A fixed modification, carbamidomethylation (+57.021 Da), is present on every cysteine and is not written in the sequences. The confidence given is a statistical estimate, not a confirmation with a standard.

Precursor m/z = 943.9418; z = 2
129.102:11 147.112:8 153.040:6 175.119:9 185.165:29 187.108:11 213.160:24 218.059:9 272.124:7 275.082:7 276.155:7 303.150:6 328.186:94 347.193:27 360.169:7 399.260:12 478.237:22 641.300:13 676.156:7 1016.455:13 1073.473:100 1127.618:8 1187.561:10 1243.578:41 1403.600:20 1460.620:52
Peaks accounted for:
y1-H2O: 129.102
y1: 147.112
a2: 185.165
b2: 213.160
int(GC): 218.059
int(DVG): 272.124
int(GCG): 275.082
y2: 276.155
b3: 328.186
y3: 347.193
y4: 478.237
y5: 641.300
y9: 1016.455
y10: 1073.473
y12: 1243.578
y13: 1403.600
y14: 1460.620
Matches:
1) VLDVGCGIGGGNFYMAEK, 0.99
PTMs: only the fixed ones
Share of listed intensity explained: 87%
Backbone bonds with an ion: 12 of 17
Order not shown by the fragments: V1-L2, G7-I8, G10-F13

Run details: Sampled organism(s): Solanum lycopersicum. Sample details: strain: Micro-Tom; material: stamens from 10 mm floral buds. Digestion: trypsin. The instrument was Q Exactive.